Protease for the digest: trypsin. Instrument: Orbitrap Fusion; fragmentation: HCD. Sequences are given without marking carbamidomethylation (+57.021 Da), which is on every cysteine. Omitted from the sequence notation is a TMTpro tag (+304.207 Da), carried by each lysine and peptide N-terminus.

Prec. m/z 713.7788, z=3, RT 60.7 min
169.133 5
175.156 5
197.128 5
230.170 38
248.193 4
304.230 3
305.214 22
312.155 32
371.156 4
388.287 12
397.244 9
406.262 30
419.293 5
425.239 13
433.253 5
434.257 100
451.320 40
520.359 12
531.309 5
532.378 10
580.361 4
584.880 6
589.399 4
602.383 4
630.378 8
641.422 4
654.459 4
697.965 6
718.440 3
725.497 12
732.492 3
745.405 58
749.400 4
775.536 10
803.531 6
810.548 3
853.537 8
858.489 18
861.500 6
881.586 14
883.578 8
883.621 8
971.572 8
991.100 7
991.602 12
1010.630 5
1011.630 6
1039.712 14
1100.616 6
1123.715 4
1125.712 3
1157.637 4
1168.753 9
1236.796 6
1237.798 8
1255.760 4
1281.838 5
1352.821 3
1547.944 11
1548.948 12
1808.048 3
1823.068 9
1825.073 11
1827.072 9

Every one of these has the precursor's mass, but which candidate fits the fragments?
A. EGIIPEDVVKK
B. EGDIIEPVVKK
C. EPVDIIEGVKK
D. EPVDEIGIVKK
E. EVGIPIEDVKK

EPVDIIEGVKK, labeled C. Matched b and y ion counts: 5 for A, 5 for B, 18 for C, 9 for D and 5 for E.

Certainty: 99%
Fragment matches: 169.13 int. PV-CO, 197.13 int. PV, 305.21 whole tag, 312.16 int. PVD, 406.26 a1, 425.24 int. PVDI, 434.26 b1, 451.32 y1, 520.36 y4^2+, 531.31 b2, 532.38 int. VK, 584.88 y5^2+, 589.40 int. GVK, 602.38 a3, 630.38 b3, 641.42 y6^2+, 697.97 y7^2+, 718.44 int. EGVK, 745.41 b4, 853.54 y10^2+, 858.49 b5, 883.62 y2, 971.57 b6, 1039.71 y4, 1100.62 b7, 1157.64 b8, 1168.75 y5, 1281.84 y6